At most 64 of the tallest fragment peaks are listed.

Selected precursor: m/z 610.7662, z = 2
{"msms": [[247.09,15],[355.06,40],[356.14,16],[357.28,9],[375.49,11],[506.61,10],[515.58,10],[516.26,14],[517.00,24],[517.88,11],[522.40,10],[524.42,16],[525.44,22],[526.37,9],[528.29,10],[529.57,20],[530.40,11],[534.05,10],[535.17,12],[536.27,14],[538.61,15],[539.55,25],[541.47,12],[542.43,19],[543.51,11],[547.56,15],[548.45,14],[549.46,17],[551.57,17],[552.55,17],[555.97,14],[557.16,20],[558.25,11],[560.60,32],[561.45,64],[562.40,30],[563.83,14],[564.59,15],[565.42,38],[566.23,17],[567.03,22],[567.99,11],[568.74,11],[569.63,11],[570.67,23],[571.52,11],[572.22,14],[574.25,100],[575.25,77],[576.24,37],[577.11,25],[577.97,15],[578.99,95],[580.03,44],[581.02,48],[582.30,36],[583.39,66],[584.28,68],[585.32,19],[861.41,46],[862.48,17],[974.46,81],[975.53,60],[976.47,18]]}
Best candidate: VM[+15.9949]IY[+79.9663]QDEVK
Confidence in the match: high
Modifications: oxidation on M2 and phosphorylation on Y4 | Error: -1.4 ppm | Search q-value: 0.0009 | Organism: Homo sapiens
Annotated peaks: b2 = 247.09 | y8 2+ = 561.45 | y6 = 861.41 | y6 isotope = 862.48 | y7 = 974.46 | y7 isotope = 975.53

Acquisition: Taxonomy: Homo sapiens. Conditions of this sample: strain: HEK293 SHP2 knockout; material: cells; genotype: SHP2 C459S/D425A substrate-trapping mutant; treatment: EGF; extract: global, PT66 phosphotyrosine antibody and PolyMAC enrichment. The peptides result from digestion with trypsin. These are CID spectra acquired on LTQ Orbitrap Velos. Fragment m/z values are accurate only to about 0.5.